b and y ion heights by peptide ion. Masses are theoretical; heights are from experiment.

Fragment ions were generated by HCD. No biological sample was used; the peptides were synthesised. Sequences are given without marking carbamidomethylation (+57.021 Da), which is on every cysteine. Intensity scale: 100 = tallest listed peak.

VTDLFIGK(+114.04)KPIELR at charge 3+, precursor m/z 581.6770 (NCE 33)
175.1190 13 = y1
201.1234 37 = b2
288.2030 32 = y2
314.1949 3 = y5^2
316.1503 28 = b3
378.2423 3 = y6^2
417.2456 8 = y3
429.2344 6 = b4
499.3113 9 = y7^2
527.8220 53 = y8^2
530.3297 4 = y4
584.3641 60 = y9^2
627.3824 96 = y5
657.8983 88 = y10^2
714.4403 46 = y11^2
755.4774 41 = y6
771.9537 100 = y12^2
822.4776 79 = y13^2
997.6153 12 = y7
1054.6367 74 = y8
1167.7208 17 = y9
1314.7892 6 = y10

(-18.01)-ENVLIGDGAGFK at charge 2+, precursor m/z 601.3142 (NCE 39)
147.1128 22 = y1
226.0822 16 = b2
294.1812 20 = y2
325.1506 100 = b3
326.1585 9 = y7^2
351.2027 32 = y3
422.2398 10 = y4
438.2347 16 = b4
439.2425 3 = y9^2
479.2613 38 = y5
594.2882 8 = y6
651.3097 92 = y7
764.3937 34 = y8
877.4778 8 = y9

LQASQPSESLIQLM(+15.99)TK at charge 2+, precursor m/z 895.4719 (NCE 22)
242.1499 18 = b2
248.1605 3 = y2
313.1870 15 = b3
395.1959 7 = y3
400.2191 6 = b4
508.2799 5 = y4
528.2776 32 = b5
625.3304 1 = b6
631.8367 4 = y11^2
636.3385 12 = y5
695.8660 4 = y12^2
749.4226 4 = y6
774.9005 14 = y14^2
838.9298 3 = y15^2
841.4050 3 = b8
862.5067 2 = y7
949.5387 6 = y8
1041.5211 2 = b10
1078.5813 1 = y9
1154.6052 5 = b11
1165.6133 3 = y10
1262.6660 100 = y11
1282.6637 3 = b12
1390.7246 6 = y12
1395.7478 2 = b13
1477.7567 10 = y13
1548.7938 13 = y14

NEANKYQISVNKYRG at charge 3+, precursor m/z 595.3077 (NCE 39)
232.1404 7 = y2
244.0928 35 = b2
315.1299 13 = b3
319.1745 5 = y5^2
368.7086 4 = y6^2
395.2037 27 = y3
412.2247 10 = y7^2
523.2987 21 = y4
532.7960 4 = y9^2
614.3276 8 = y10^2
637.3416 75 = y5
678.3751 3 = y11^2
720.3311 7 = b6
735.3966 4 = y12^2
736.4100 33 = y6
823.4421 100 = y7
848.3897 6 = b7
936.5261 46 = y8
1064.5847 41 = y9
1227.6481 33 = y10

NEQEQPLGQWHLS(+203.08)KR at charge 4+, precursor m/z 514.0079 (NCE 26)
175.1190 2 = y1
244.0928 10 = b2
372.1514 14 = b3
422.2378 1 = y5^2
475.5930 65 = y10^3
501.1940 30 = b4
515.2775 2 = y6^2
579.3067 2 = y7^2
593.3253 2 = y3
607.8174 96 = y8^2
629.2526 28 = b5
664.3595 22 = y9^2
712.8859 100 = y10^2
726.3053 8 = b6

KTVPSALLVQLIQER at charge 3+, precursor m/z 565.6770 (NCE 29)
175.1190 8 = y1
273.1557 5 = y4^2
304.1616 11 = y2
329.2183 8 = b3
329.6978 3 = y5^2
349.2158 12 = b7^2
393.7271 5 = y6^2
405.7578 19 = b8^2
432.2201 41 = y3
443.2613 6 = y7^2
455.2920 11 = b9^2
519.3213 5 = b10^2
545.3042 82 = y4
575.8633 4 = b11^2
584.3402 27 = b6
658.3882 79 = y5
683.9062 2 = y12^2
697.4243 71 = b7
786.4468 100 = y6
810.5084 86 = b8
885.5153 37 = y7
909.5768 21 = b9
998.5993 6 = y8
1037.6354 18 = b10
1150.7194 5 = b11